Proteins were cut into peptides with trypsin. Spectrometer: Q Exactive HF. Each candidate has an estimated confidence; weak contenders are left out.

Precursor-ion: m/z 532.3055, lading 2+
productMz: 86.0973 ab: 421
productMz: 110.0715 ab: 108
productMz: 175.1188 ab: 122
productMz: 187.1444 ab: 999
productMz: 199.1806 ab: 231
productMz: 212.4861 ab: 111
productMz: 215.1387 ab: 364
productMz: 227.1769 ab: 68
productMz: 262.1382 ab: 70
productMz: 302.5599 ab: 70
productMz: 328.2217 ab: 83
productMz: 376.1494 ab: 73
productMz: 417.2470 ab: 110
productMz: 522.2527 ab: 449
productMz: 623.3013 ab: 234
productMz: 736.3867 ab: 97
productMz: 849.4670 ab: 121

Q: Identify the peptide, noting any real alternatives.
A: TLIITPYDK
ID confidence: near certain, 99%
Runners-up: none

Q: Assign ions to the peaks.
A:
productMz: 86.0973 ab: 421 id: immonium L/I
productMz: 110.0715 ab: 108 id: ?
productMz: 175.1188 ab: 122 id: ?
productMz: 187.1444 ab: 999 id: a2
productMz: 199.1806 ab: 231 id: ?
productMz: 212.4861 ab: 111 id: ?
productMz: 215.1387 ab: 364 id: b2
productMz: 227.1769 ab: 68 id: ?
productMz: 262.1382 ab: 70 id: y2
productMz: 302.5599 ab: 70 id: ?
productMz: 328.2217 ab: 83 id: b3
productMz: 376.1494 ab: 73 id: internal PYD
productMz: 417.2470 ab: 110 id: ?
productMz: 522.2527 ab: 449 id: y4
productMz: 623.3013 ab: 234 id: y5
productMz: 736.3867 ab: 97 id: y6
productMz: 849.4670 ab: 121 id: y7

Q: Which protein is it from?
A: Ribosome-recycling factor (frr, A0A4Y4B2C8, Microbacterium maritypicum), residues 64 to 72.

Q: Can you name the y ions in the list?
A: y2, y4, y5, y6 and y7.

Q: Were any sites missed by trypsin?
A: None.